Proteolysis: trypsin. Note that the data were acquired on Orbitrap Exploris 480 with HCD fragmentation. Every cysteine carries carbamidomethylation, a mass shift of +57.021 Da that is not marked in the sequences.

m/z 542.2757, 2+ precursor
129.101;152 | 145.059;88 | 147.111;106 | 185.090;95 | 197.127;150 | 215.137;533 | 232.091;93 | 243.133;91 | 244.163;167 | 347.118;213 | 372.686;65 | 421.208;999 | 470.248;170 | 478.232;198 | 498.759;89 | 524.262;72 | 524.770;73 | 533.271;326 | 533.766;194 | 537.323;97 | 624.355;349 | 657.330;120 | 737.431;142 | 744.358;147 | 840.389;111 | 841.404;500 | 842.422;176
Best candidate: SGSDLSHRPK, 0.90
Monoisotopic mass: 1082.5469 Da
Precursor mass error: -9.2 ppm
Explained intensity: 42%
Cleavages seen: 8 of 9
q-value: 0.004
From protein: Histone acetyltransferase KAT7 (KAT7, O95251)
Residues: 162-171
Protein's organism: Homo sapiens
Observed mass: 1082.537 Da
Peptide ends: one end was not made by the enzyme
Fragment assignments: y_1 (147.111), y_2 (244.163), y_4 (537.323), y_5 (624.355), y_6 (737.431), y_8++ (470.248), y_9++ (498.759), b_2 (145.059), b_3 (232.091), b_4 (347.118), b_8 (840.389), y_1-H2O (129.101), prec-H2O++ (533.271), prec-NH3++ (533.766)